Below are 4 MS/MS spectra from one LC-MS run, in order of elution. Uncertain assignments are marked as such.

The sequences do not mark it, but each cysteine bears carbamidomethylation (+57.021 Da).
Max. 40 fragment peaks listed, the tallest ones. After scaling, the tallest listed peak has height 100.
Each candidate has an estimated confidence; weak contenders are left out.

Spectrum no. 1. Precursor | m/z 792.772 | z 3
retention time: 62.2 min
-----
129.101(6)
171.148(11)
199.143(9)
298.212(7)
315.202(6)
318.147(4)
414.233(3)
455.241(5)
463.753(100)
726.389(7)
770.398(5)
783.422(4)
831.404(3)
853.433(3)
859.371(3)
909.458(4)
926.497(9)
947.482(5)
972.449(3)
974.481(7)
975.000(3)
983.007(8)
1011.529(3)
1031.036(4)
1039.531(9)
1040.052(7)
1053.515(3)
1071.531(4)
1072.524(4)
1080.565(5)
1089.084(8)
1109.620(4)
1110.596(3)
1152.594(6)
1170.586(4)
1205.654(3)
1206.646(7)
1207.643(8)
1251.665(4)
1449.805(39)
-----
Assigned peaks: y8 926.497, y8^2 463.753, y17^2 947.482, y18^2 983.007, y20^2 1089.084, y20^3 726.389, b2 199.143, b3 298.212, b14 1449.805, y8-NH3^2 455.241, y11-H2O 1207.643, y19-NH3^2 1031.036, y20-NH3^2 1080.565, a2 171.148
Match: VVVIAATNRPEALDPALCRPGR as its M+1 isotope [60%]
Precursor neutral mass: 2375.294 Da (M+1 peak)

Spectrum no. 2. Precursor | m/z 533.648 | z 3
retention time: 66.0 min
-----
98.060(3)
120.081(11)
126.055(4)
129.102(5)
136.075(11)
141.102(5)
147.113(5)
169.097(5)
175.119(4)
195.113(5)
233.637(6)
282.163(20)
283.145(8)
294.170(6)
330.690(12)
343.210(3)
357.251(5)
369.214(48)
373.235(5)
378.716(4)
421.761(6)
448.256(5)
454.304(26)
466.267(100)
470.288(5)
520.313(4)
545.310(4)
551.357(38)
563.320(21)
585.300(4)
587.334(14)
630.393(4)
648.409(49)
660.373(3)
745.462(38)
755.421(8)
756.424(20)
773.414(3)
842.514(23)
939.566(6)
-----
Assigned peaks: y1 147.113, y3 357.251, y4 454.304, y5 551.357, y6 648.409, y7 745.462, y7^2 373.235, y8 842.514, y8^2 421.761, y9 939.566, y9^2 470.288, b4 369.214, b5 466.267, b6 563.320, b7 660.373, y1-H2O 129.102, b5-H2O 448.256, b6-H2O 545.310, AP-CO internal 141.102, AP internal 169.097, PP internal 195.113
Match: PSIAPPPPPPPPPPIK [99%]
Calculated mass: 1597.9232 Da | Explained intensity: 73% | Precursor neutral mass: 1597.922 Da | Residues whose order the peaks leave open: P1-A4, P14-I15

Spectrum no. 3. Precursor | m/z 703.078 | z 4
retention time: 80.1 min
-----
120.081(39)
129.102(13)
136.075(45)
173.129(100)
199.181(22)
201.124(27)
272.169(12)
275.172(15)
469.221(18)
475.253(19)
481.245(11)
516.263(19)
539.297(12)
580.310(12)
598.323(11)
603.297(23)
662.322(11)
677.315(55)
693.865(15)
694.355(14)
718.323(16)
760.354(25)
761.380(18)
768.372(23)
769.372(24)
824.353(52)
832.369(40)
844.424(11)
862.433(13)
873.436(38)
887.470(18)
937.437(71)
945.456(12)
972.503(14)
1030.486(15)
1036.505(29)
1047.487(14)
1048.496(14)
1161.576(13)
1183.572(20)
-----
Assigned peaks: y3 275.172, y5 475.253, y7 677.315, y8 824.353, y9 937.437, y9^2 469.221, y10 1036.505, y11 1183.572, b2 201.124, y1-H2O 129.102, y8-CH4SO 760.354, y9-CH4SO 873.436, y10-CH4SO 972.503, b7-H2O 598.323, b8-H2O 761.380, b9-H2O 862.433, a2 173.129, immonium F 120.081, immonium Y 136.075
Match: SLAGTSVYTVSNSDNEFVLM(ox)SDAEGAK as its M+1 isotope [90%]
Calculated mass: 2807.2807 Da | Explained intensity: 64% | Precursor neutral mass: 2808.283 Da (M+1 peak) | Residues whose order the peaks leave open: S1-L2, A3-E16, S21-D22, A23-E24, G25-K27

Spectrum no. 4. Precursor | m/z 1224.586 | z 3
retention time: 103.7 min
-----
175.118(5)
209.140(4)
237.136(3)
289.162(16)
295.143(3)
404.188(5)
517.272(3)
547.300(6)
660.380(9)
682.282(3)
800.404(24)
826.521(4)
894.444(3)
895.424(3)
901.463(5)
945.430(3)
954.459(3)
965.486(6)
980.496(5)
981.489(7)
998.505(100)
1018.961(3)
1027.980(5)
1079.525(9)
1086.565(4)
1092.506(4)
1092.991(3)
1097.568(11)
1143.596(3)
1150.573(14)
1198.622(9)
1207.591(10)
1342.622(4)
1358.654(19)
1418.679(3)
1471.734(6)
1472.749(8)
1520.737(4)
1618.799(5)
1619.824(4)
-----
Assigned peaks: y1 175.118, y2 289.162, y3 404.188, y4 517.272, y6 800.404, y7 901.463, y8 998.505, y9 1097.568, y10 1198.622, y11 1358.654, y12 1471.734, y13 1618.799, b2 237.136, b6 547.300, b7 660.380, b9 894.444, b10 965.486, b11 1079.525, b12 1150.573, b13 1207.591, b15 1418.679, y8-H2O 980.496, y8-NH3 981.489, b12-CH4SO 1086.565, b13-CH4SO 1143.596, b20-NH3^2 945.430, b21-NH3^2 1018.961, b22-NH3^2 1092.506, a2 209.140, FF internal 295.143, y12+i 1472.749
Match: HVGPGVLSM(ox)ANAGPNTN(deam)GSQFFICTVPTPWLDNR [75%]
Precursor neutral mass: 3670.736 Da

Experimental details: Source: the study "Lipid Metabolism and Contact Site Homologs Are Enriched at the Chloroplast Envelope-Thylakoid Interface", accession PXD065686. Species of origin: Lathyrus oleraceus. The proteins were cleaved with trypsin. Acquisition was done on Orbitrap Eclipse.